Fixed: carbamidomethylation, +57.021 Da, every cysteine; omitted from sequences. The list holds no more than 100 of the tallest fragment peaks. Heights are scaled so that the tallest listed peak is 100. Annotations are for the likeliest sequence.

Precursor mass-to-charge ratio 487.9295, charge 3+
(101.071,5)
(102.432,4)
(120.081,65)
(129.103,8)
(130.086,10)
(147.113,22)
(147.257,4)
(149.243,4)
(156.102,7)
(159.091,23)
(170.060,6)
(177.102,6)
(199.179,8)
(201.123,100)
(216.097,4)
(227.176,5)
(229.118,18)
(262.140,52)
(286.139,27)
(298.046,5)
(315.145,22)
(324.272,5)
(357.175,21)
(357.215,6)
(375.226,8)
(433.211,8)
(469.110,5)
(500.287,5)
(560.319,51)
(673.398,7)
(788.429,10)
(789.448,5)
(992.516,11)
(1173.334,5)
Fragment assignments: y1 = 147.113 | y4 = 560.319 | y5 = 673.398 | y6 = 788.429 | y8 = 992.516 | b2 = 229.118 | b3 = 286.139 | b4 = 357.175 | y1-H2O = 129.103 | y1-NH3 = 130.086 | y3-NH3 = 357.215 | a2 = 201.123 | internal-WQ = 315.145 | Q immonium = 101.071 | F immonium = 120.081 | W immonium = 159.091
ID: DIGAIGFDLWQVK (99%)
Modified residues: none | Mass error: +0.2 ppm | Explained intensity: 73% | Backbone bonds with an ion: 8 of 12 | Source protein: Calreticulin (NEMVEDRAFT_v1g61368, A7RK57) | Location: 281-293 | Organism: Nematostella vectensis | Residues the ladder does not order: D1-I2, G6-F7, W10-V12

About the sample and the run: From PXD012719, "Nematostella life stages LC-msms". Source organism: Nematostella vectensis. Digestion of the proteins employed trypsin. Instrument used: Q Exactive. Fragment peaks have been charge-reduced to 1+ wherever their charge could be determined.